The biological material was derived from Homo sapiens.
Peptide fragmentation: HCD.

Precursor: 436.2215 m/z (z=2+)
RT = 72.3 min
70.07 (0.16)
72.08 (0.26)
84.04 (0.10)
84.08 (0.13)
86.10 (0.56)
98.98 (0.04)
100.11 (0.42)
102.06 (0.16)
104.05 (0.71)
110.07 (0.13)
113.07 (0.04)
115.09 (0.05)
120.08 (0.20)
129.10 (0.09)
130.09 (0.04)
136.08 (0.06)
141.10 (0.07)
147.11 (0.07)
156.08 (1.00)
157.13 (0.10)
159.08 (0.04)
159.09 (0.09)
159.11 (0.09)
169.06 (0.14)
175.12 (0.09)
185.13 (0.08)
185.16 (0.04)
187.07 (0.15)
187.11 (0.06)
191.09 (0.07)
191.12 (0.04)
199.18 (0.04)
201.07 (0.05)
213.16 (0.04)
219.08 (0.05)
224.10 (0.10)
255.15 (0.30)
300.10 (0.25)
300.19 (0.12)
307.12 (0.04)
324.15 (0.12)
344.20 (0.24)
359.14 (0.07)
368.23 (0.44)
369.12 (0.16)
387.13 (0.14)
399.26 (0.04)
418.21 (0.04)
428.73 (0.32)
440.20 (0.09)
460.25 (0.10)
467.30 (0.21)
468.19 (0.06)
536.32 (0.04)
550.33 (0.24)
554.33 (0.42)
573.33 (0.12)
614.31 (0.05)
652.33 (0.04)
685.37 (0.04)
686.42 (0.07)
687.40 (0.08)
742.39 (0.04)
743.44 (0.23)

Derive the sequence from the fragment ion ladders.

A neutral mass of 870.428 Da follows from the precursor at m/z 436.2215 with charge 2+.

y ions: C-terminus first, starting mass water plus a proton (19.018):
y1 156.08: +137.06 = H
y2 255.15: +99.07 = V
y3 368.23: +113.08 = L/I
y4 467.30: +99.07 = V
y5 554.33: +87.03 = S
y6 685.37: +131.04 = M
y7 742.39: +57.02 = G
From the last y ion to the whole peptide (MH+): 129.05 = E

Match = EGMSVLVH, mass (calc.) = 870.427 Da. The steps do not tell L from I, so the letters chosen there are not shown by the ladders.

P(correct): 99%
Ions assigned: immonium V 72.08 | immonium E-H2O 84.04 | immonium L/I 86.10 | a1 102.06 | immonium M 104.05 | immonium H 110.07 | y1 156.08 | a2 159.08 | int. SV-CO 159.11 | b2-H2O 169.06 | int. VL-CO 185.16 | b2 187.07 | int. SV 187.11 | int. MS-CO 191.09 | int. MS-H2O 201.07 | int. VL 213.16 | int. MS 219.08 | y2 255.15 | b3-H2O 300.10 | int. SVL 300.19 | y3 368.23 | b4-H2O 387.13 | int. SVLV 399.26 | y4 467.30 | y5-H2O 536.32 | y5 554.33 | y6 685.37 | y7 742.39